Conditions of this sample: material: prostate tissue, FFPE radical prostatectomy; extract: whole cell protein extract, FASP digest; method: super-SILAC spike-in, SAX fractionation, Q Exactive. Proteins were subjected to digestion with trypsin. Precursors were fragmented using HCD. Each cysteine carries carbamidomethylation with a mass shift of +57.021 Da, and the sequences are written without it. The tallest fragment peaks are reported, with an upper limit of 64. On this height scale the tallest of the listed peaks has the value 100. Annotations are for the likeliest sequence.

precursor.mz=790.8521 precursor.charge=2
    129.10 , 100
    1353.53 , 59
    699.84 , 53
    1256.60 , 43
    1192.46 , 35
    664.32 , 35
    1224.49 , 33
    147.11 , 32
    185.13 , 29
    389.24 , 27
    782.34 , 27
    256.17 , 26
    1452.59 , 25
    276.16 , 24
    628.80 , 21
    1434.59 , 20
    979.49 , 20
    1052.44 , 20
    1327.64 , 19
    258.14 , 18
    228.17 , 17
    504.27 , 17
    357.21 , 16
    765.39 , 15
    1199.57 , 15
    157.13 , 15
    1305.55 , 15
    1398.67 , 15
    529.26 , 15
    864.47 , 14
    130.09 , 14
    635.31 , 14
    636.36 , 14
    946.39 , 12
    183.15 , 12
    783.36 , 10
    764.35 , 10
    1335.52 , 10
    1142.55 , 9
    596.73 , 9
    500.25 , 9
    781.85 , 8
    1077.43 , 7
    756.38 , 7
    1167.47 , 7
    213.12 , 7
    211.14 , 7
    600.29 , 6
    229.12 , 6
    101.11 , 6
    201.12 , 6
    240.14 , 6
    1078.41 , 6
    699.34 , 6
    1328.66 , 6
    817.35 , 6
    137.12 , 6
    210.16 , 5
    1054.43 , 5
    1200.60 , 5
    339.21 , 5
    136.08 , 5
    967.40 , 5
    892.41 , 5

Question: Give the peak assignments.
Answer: {"y1 +K": 147.11, "y2 +E": 276.16, "y3 +L": 389.24, "y4 +D": 504.27, "y5 +M": 635.31, "y6 +E": 764.35, "y7 +Q": 892.41, "y8 +C": 1052.44, "y9 +D": 1167.47, "y10 +G": 1224.49, "y11 +E": 1353.53, "y12 +V": 1452.59, "b2 +KV": 228.17, "b3 +E": 357.21, "b5 +GD": 529.26, "b7 +CQ": 817.35, "b8 +E": 946.39, "b9 +M": 1077.43, "b10 +D": 1192.46, "b10++": 596.73, "b11 +L": 1305.55, "b12 +E": 1434.59, "y1-H2O": 129.10, "y1-NH3": 130.09, "y2-H2O": 258.14, "y11-H2O": 1335.52, "b2-H2O": 210.16, "b2-NH3": 211.14, "b3-H2O": 339.21, "a1": 101.11, "parent-H2O++": 781.85, "parent-NH3++": 782.34, "int. VE-CO": 201.12, "int. VE": 229.12}

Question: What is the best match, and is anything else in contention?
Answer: KVEGDCQEMDLEK (0.99)

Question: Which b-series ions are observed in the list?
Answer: b2, b3, b5, b7, b8, b9, b10, b11 and b12.